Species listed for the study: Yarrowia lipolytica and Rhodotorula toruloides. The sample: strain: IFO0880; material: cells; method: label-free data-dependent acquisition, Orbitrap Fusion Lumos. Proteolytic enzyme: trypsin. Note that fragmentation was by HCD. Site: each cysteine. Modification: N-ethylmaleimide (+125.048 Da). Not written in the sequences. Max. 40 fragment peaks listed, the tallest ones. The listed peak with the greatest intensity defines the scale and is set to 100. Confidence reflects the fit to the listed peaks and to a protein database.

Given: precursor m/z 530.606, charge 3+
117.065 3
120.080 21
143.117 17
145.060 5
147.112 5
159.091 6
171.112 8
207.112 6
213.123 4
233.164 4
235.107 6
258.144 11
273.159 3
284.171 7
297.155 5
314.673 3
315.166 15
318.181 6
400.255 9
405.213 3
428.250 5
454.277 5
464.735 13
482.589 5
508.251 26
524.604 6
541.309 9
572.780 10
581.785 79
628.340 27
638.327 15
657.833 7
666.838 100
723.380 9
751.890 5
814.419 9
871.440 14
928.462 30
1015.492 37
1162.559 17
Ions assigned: 147.112 y(1) +K; 284.171 y(2) +H; 454.277 y(4) +GL; 541.309 y(5) +S; 628.340 y(6) +S; 314.673 y(6) 2+; 814.419 y(7) +W; 871.440 y(8) +G; 928.462 y(9) +G; 464.735 y(9) 2+; 1015.492 y(10) +S; 508.251 y(10) 2+; 1162.559 y(11) +F; 581.785 y(11) 2+; 638.327 y(12) 2+ +I; 666.838 y(13) 2+ +G; 723.380 y(14) 2+ +I; 482.589 y(14) 3+; 751.890 y(15) 2+ +G; 145.060 b(2) +SG; 258.144 b(3) +I; 315.166 b(4) +G; 428.250 b(5) +I; 572.780 y(11)-H2O 2+; 657.833 y(13)-H2O 2+; 297.155 b(4)-H2O; 117.065 a(2); 400.255 a(5); 524.604 precursor-H2O 3+; 143.117 GI-CO internal; 171.112 GI internal; 207.112 FS-CO internal; 235.107 FS internal; 318.181 GIF internal; 405.213 GIFS internal; 120.080 immonium F; 159.091 immonium W
Candidate: SGIGIFSGGWSSGLHK - 0.99
Modifications: none
Monoisotopic mass: 1588.7998 Da
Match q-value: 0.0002
Order taken from the database: G13-L14